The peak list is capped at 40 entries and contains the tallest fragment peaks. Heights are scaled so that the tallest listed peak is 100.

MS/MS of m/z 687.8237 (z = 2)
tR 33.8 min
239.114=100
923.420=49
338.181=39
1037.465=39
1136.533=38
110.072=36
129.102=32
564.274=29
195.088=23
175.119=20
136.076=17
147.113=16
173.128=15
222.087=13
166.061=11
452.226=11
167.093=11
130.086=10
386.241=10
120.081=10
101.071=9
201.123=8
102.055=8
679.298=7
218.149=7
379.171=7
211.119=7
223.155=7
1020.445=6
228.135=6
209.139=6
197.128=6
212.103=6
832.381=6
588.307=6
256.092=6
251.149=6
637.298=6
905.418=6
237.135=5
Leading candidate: THVNPFDTSNSR (99%)
Monoisotopic mass: 1373.6324 Da
Backbone bonds with an ion: 7 of 11
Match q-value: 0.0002
Neutral mass: 1373.633 Da
Fragment ions:
239.114=100 b2
923.420=49 y8
338.181=39 b3
1037.465=39 y9
1136.533=38 y10
110.072=36 Imm-H
129.102=32 n/a
564.274=29 y5
195.088=23 n/a
175.119=20 y1
136.076=17 n/a
147.113=16 n/a
173.128=15 n/a
222.087=13 n/a
166.061=11 n/a
452.226=11 b4
167.093=11 n/a
130.086=10 n/a
386.241=10 n/a
120.081=10 Imm-F
101.071=9 n/a
201.123=8 n/a
102.055=8 n/a
679.298=7 y6
218.149=7 n/a
379.171=7 n/a
211.119=7 a2
223.155=7 n/a
1020.445=6 y9-NH3
228.135=6 n/a
209.139=6 int(HV-CO)
197.128=6 n/a
212.103=6 int(NP)
832.381=6 n/a
588.307=6 n/a
256.092=6 n/a
251.149=6 n/a
637.298=6 y11²⁺
905.418=6 y8-H2O
237.135=5 int(HV)

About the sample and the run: Origin (species): Drosophila melanogaster. The peptides result from digestion with trypsin. MS2 spectra: HCD, acquired on Q Exactive.